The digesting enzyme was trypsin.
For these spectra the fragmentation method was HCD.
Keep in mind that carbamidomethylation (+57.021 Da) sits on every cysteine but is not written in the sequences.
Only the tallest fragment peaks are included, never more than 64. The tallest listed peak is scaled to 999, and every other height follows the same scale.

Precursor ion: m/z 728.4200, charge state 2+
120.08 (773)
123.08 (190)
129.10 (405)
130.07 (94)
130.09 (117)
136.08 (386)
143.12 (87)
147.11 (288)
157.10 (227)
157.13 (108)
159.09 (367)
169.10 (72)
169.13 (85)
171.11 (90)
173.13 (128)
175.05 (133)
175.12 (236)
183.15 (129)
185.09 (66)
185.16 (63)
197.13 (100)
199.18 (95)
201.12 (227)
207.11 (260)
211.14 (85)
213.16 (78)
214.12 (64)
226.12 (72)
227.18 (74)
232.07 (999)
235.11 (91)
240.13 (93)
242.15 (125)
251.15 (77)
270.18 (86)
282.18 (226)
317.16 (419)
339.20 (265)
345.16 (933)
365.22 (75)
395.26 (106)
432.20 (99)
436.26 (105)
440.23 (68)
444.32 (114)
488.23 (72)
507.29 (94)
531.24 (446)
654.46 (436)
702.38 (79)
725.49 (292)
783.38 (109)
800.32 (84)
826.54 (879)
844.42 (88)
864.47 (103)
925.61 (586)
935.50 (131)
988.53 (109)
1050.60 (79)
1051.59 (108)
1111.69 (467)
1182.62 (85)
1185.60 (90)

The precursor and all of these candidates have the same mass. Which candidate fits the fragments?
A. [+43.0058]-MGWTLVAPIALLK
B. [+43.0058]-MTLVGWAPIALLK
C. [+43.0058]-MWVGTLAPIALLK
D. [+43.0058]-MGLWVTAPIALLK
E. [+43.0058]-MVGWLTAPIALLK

[+43.0058]-MGLWVTAPIALLK, listed as D. Compare the matched b and y ions: 6 for A, 5 for B, 5 for C, 11 for D and 6 for E.

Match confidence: almost certain, 99%
Fragment assignments: 129.10 (y(1)-H2O), 130.09 (y(1)-NH3), 143.12 (int GL-CO), 147.11 (y(1)), 159.09 (imm. W), 169.10 (int AP), 171.11 (int GL), 173.13 (int VT-CO), 175.05 (b(1)), 183.15 (int PI-CO), 199.18 (int LL-CO), 201.12 (int VT), 211.14 (int PI), 227.18 (int LL), 232.07 (b(2)), 282.18 (int API), 317.16 (a(3)), 345.16 (b(3)), 395.26 (int PIAL), 444.32 (y(4)), 531.24 (b(4)), 654.46 (y(6)), 725.49 (y(7)), 826.54 (y(8)), 925.61 (y(9)), 1111.69 (y(10))